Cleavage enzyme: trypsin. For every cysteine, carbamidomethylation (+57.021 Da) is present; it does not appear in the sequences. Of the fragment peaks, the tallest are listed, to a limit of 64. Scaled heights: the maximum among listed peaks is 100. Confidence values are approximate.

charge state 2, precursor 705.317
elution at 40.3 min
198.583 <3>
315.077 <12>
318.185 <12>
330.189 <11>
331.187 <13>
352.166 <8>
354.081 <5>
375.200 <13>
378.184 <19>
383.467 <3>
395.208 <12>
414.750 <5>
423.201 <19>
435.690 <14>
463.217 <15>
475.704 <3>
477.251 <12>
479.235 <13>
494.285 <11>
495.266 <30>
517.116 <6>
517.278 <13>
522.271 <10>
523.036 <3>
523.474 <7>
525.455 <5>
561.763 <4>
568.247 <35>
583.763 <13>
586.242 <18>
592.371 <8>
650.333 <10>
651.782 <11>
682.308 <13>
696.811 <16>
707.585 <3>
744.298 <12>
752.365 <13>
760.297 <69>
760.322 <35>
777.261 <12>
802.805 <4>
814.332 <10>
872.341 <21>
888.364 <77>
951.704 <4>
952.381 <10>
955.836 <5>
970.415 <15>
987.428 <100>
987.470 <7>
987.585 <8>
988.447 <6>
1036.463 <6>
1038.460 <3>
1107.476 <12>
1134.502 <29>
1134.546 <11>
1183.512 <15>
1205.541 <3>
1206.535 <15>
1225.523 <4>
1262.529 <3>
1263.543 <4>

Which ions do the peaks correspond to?
517.278 = y4, 760.297 = y5, 888.364 = y6, 987.428 = y7, 1134.502 = y8, 1205.541 = y9, 423.201 = b4, 522.271 = b5, 650.333 = b6, 970.415 = y7-NH3, 395.208 = a4, 696.811 = precursor-NH3++, 318.185 = internal-AFV

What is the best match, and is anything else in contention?
GFAFVQY[+79.9663]VNER, probability 99%

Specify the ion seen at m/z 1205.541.
At m/z 1205.541 the ion is y9, which denotes the last 9 residues (AFVQYVNER), charge 1+.

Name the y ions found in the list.
y4, y5, y6, y7, y8 and y9.

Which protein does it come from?
Heterogeneous nuclear ribonucleoproteins C1/C2 (HNRNPC, P07910), residues 51 to 61.

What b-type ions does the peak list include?
b4, b5 and b6.